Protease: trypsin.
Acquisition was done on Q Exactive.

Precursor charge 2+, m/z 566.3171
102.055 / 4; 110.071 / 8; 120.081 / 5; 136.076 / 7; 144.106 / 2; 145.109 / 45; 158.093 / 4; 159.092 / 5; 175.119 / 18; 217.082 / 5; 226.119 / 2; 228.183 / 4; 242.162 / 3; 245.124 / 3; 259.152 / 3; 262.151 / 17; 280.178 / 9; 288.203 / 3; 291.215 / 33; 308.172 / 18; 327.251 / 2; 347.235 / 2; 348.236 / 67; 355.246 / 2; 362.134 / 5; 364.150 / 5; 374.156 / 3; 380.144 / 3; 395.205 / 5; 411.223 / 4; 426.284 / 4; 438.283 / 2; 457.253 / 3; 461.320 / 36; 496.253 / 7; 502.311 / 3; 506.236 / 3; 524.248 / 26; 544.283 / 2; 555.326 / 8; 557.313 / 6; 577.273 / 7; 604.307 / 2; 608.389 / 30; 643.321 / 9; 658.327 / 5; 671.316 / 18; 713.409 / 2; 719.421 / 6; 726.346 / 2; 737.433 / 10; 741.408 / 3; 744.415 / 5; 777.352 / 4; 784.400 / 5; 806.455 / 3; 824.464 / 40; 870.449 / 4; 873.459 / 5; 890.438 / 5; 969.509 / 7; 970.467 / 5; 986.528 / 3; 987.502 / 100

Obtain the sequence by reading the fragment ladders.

A precursor at m/z 566.3171 with charge 2+ means a neutral mass of 1130.620 Da.

With water plus a proton (19.018) as the starting point, the y ladder from the C-terminus reads:
y1 291.215: +272.197 = K(+144.10)
y2 348.236: +57.021 = G
y3 461.320: +113.084 = L/I
y4 608.389: +147.069 = F
y5 737.433: +129.044 = E
y6 824.464: +87.031 = S
From the last y ion to the whole peptide (MH+): 307.16 = Y with the terminal +144.10

b ladder, read from the N-terminal end, beginning with a proton (1.007):
b1 308.172: +307.165 = Y with the terminal +144.10
b2 395.205: +87.033 = S
b3 524.248: +129.043 = E
b4 671.316: +147.068 = F
b5 784.400: +113.084 = L/I
How far from the last b ion to MH+ minus water? 329.22 = possibly G + K(+144.10)

Match: [+144.1021]-YSEFLGK[+144.1021], calculated mass 1130.622 Da. The ladders do not distinguish L from I.

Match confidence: high, 99%
Ion assignments:
102.055  immonium E
120.081  immonium F
136.076  immonium Y
145.109  whole tag
217.082  internal SE
280.178  a1
291.215  y1
308.172  b1
348.236  y2
364.150  internal SEF
395.205  b2
461.320  y3
496.253  a3
506.236  b3-H2O
524.248  b3
557.313  prec-H2O++
608.389  y4
643.321  a4
671.316  b4
719.421  y5-H2O
737.433  y5
784.400  b5
806.455  y6-H2O
824.464  y6